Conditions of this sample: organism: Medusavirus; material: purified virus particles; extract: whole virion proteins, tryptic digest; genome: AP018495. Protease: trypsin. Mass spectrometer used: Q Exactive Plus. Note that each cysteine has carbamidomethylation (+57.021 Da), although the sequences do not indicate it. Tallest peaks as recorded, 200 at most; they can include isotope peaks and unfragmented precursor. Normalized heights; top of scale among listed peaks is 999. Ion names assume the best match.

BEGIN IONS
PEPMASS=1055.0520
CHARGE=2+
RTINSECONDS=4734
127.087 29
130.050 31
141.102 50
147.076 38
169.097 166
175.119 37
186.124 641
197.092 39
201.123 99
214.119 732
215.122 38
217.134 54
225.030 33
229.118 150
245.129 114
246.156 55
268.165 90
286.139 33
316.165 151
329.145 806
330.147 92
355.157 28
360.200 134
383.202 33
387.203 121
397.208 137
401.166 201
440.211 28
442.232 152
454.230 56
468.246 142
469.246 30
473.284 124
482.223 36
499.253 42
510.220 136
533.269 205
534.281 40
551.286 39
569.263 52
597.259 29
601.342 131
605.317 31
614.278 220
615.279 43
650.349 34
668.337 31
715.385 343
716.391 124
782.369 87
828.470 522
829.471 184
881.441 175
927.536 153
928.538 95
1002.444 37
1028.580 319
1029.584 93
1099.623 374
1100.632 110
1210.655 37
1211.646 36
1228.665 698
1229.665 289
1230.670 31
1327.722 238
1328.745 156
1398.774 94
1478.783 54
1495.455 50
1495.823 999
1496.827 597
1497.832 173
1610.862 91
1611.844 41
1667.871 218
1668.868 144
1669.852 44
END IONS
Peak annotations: 175.119: y1 +R | 246.156: y2 +A | 360.200: y3 +N | 473.284: y4 +L | 601.342: y5 +Q | 715.385: y6 +N | 828.470: y7 +I | 927.536: y8 +V | 1028.580: y9 +T | 1099.623: y10 +A | 1228.665: y11 +E | 1327.722: y12 +V | 1398.774: y13 +A | 1495.823: y14 +P | 1610.862: y15 +D | 1667.871: y16 +G | 214.119: b2 +NV | 329.145: b3 +D | 442.232: b4 +L | 499.253: b5 +G | 614.278: b6 +D | 782.369: b8 +PA | 881.441: b9 +V | 1210.655: y11-H2O | 1478.783: y14-NH3 | 197.092: b2-NH3 | 482.223: b5-NH3 | 186.124: a2 | 141.102: int(PA-CO) | 169.097: int(PA) | 201.123: int(TV) | 229.118: int(DL) | 268.165: int(PAV) | 286.139: int(DLG) | 397.208: int(PAVE) | 401.166: int(DLGD) | 468.246: int(PAVEA) | 215.122: b2+i | 330.147: b3+i | 469.246: int(PAVEA)+i | 615.279: b6+i | 716.391: y6+i | 829.471: y7+i | 928.538: y8+i | 1029.584: y9+i | 1100.632: y10+i | 1229.665: y11+i | 1230.670: y11+2i | 1496.827: y14+i | 1497.832: y14+2i | 1668.868: y16+i
Ranking:
  NVDLGDPAVEATVINQLNAR (prob. 99%)
Molecular formula: C89H149N27O32
Intensity explained: 86%
Measured neutral mass: 2108.089 Da
Order not shown by the fragments: N1-V2